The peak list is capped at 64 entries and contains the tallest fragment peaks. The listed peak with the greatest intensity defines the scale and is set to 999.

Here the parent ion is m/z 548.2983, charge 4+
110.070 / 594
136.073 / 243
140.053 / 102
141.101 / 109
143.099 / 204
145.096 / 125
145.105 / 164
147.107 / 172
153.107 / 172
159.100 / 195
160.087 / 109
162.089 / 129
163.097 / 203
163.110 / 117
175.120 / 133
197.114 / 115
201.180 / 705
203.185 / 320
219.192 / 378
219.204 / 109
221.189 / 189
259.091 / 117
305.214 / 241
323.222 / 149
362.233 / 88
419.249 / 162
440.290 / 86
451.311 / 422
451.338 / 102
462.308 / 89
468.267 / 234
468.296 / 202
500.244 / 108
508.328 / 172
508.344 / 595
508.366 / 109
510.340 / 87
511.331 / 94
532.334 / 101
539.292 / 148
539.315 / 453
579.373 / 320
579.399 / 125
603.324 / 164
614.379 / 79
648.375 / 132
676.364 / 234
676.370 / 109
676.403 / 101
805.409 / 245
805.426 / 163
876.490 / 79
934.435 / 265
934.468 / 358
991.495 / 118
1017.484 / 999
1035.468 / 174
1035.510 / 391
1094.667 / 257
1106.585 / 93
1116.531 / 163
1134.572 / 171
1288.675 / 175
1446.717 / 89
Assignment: [+304.2054]-YAHEETVATASFAGK[+304.2054] (99%)
Modifications: an iTRAQ 8-plex tag on the N-terminus and an iTRAQ 8-plex tag on K15; Protein match: 4-hydroxy-3-methylbut-2-enyl diphosphate reductase (Ahy_B03g068148, A0A445A8U5); Precursor neutral mass: 2189.164 Da; Residues whose order the peaks leave open: A8-F12
Peaks accounted for: {"imm H": 110.070, "imm Y": 136.073, "int(EE)": 259.091, "intact tag": 305.214, "y1": 451.311, "b1": 468.267, "y2": 508.344, "b2": 539.315, "y3": 579.373, "a3": 648.375, "b3": 676.370, "b4": 805.409, "b5": 934.468, "b6-H2O": 1017.484, "b6": 1035.510, "b7": 1134.572, "b11-H2O": 1446.717}

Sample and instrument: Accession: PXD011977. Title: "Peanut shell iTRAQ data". The sample was prepared from Arachis hypogaea. Sample conditions: run type: fraction series; material: shell; extract: high-pH reversed-phase peptide fraction; itraq channels: mixed treatment conditions. Enzymatic digestion was performed using trypsin. The experiment used TripleTOF 5600 as its mass spectrometer.